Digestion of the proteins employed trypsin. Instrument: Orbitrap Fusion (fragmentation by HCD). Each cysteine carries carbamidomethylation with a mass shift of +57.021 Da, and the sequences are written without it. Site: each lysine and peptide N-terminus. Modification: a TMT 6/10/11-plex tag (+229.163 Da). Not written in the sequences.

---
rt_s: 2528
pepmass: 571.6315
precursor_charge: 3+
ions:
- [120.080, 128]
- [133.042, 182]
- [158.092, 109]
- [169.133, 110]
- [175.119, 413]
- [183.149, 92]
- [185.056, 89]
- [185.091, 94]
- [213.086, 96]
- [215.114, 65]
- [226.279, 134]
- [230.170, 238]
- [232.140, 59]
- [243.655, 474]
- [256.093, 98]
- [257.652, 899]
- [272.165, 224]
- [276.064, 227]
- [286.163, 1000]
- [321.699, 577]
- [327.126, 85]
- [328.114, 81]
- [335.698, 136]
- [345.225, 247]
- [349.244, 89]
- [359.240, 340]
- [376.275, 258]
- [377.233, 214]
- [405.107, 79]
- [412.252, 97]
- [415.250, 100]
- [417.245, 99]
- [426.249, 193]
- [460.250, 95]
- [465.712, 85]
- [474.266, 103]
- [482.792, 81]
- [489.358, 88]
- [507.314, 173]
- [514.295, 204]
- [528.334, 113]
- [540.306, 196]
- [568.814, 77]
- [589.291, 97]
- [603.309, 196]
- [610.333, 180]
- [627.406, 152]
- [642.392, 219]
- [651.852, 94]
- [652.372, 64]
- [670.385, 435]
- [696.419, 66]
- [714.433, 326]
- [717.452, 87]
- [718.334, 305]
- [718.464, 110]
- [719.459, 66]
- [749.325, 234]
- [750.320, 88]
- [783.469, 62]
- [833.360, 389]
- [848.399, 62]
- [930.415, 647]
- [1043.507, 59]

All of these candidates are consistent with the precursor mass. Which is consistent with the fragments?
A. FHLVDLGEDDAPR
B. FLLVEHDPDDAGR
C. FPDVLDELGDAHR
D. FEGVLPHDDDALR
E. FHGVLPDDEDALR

Choice E, FHGVLPDDEDALR.

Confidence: almost certain, 99%
Annotation: b3^2 at 286.163; b2^2 at 257.652; y8 at 930.415; b4 at 670.385; y1 at 175.119; y7 at 833.360; y3 at 359.240; y6 at 718.334; whole tag at 230.170; a4 at 642.392; b1 at 377.233; b2 at 514.295; y5 at 603.309; b4^2 at 335.698; F immonium at 120.080; y1-NH3 at 158.092; y4 at 474.266; internal-PD at 213.086; internal-PD-CO at 185.091; a1 at 349.244; y8^2 at 465.712; internal-PDD at 328.114; b4-H2O at 652.372; b5 at 783.469; y9 at 1043.507